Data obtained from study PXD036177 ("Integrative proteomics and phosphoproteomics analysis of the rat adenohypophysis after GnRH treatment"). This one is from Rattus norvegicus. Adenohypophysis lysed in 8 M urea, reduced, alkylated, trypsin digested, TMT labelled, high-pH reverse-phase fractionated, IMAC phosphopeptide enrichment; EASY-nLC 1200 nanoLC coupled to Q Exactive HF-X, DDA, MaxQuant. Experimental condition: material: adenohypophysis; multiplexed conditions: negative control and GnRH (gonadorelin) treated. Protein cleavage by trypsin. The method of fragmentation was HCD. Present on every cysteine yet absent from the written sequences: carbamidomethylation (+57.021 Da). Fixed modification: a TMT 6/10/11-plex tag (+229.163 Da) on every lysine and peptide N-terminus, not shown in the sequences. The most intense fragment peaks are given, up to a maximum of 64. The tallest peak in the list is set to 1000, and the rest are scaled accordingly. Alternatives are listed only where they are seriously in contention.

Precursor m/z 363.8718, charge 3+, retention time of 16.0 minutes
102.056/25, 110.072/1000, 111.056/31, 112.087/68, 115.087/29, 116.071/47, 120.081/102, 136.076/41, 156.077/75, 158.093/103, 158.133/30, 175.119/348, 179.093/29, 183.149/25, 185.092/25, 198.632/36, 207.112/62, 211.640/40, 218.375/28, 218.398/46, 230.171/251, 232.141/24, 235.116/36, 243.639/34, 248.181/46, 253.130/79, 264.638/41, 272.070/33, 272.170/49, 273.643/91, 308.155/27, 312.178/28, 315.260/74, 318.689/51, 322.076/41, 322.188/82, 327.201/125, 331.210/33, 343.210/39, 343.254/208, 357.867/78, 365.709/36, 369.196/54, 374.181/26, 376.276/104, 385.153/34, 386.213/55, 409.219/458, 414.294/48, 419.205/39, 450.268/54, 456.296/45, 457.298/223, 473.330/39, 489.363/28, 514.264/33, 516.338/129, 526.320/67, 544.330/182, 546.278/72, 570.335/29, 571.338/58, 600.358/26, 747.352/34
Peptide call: INSHSFR
Probability: 0.99
Other possibilities: -
Modified residues: only the fixed ones
Formula: C45[13C]4H77N14[15N]O13
Calculated monoisotopic mass: 1088.5930 Da
Precursor mass error: +0.5 ppm
Share of listed intensity explained: 66%
Measured neutral mass: 1088.594 Da
Residues the ladder does not order: none
Identified fragments: 110.072 -> immonium H; 409.219 -> y3; 175.119 -> y1; 230.171 -> intact tag; 457.298 -> b2; 343.254 -> b1; 544.330 -> b3; 516.338 -> a3; 158.093 -> y1-17; 120.081 -> immonium F; 273.643 -> y4^2; 322.188 -> y2; 357.867 -> p-18^3; 315.260 -> a1; 546.278 -> y4; 112.087 -> immonium R-17; 526.320 -> b3-18; 264.638 -> y4-18^2; 747.352 -> y6; 308.155 -> y5-18^2; 374.181 -> y6^2